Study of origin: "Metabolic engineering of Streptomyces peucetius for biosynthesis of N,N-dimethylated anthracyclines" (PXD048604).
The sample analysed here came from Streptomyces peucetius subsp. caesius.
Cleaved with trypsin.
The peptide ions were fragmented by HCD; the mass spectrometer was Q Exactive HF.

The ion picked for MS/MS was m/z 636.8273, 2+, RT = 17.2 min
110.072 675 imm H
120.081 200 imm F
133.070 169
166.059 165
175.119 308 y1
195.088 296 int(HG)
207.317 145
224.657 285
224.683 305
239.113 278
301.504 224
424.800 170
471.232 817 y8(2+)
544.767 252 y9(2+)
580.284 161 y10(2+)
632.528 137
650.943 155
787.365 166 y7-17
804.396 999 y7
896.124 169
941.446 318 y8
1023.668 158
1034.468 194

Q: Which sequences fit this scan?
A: IAFHGNNKSER
Confidence in the match: confident, 99%

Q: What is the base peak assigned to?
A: The ion observed at m/z 804.396 is y7. It represents the last 7 residues (GNNKSER), charge 1+.